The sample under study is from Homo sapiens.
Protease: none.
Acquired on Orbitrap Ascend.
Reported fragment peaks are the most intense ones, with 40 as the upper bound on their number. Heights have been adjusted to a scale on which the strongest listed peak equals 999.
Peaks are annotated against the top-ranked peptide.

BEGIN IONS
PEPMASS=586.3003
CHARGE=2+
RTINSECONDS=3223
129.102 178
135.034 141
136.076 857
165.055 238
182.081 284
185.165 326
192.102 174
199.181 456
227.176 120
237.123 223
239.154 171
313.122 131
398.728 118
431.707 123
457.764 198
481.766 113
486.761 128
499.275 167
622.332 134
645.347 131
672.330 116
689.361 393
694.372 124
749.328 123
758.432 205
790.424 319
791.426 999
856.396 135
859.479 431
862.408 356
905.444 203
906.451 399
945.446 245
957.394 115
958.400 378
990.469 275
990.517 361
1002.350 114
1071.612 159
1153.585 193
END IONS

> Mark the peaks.
  182.08 y1
  313.12 y2
  645.35 b5
  758.43 b6
  859.48 b7
  990.52 b8
  622.33 y5-H2O
  486.76 b8-H2O²⁺
  136.08 Imm-Y

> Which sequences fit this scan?
* HKHELLTMY 0.99

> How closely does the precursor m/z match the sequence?
The expected m/z is 586.3001, making the error +0.4 ppm.

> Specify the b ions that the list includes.
b5, b6, b7 and b8.